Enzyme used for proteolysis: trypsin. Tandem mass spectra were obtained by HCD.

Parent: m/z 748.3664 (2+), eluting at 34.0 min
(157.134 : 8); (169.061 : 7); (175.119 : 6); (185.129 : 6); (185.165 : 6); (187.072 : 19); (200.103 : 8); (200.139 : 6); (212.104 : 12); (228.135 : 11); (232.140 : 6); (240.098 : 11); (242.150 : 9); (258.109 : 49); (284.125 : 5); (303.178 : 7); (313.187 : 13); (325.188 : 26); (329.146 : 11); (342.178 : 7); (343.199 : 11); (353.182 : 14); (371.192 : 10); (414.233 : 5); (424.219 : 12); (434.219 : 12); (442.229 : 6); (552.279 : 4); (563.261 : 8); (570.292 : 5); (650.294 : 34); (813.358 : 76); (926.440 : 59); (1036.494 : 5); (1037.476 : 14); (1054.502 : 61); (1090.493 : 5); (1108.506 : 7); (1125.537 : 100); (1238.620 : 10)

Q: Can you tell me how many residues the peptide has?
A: It contains 14 residues.

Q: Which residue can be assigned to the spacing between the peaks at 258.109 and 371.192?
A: A gap of 113.083 fits leucine or isoleucine (L/I), residue mass 113.084.

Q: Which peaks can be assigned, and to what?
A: 1125.54 y10, 813.36 y7, 1054.50 y9, 926.44 y8, 258.11 b3, 650.29 y6, 187.07 b2, 1037.48 y9-NH3, 353.18 b4-H2O, 313.19 internal IAQ, 424.22 b5-H2O, 434.22 y4, 240.10 b3-H2O, 343.20 a4, 1238.62 y11, 371.19 b4, 242.15 internal QL, 157.13 internal AI-CO, 200.10 internal AQ, 563.26 y5, 303.18 y3, 1108.51 y10-NH3, 169.06 b2-H2O, 232.14 y2, 175.12 y1, 442.23 b5, 185.13 internal AI, 1036.49 y9-H2O, 570.29 b6, 414.23 a5, 552.28 b6-H2O

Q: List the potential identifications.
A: EGAIAQLYSEMAGR
Estimated confidence: near certain

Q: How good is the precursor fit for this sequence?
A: The mass error is +3.1 ppm, as the calculated m/z is 748.3641.

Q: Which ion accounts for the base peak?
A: The ion y10 accounts for m/z 1125.537: the last 10 residues (AQLYSEMAGR), charge 1+.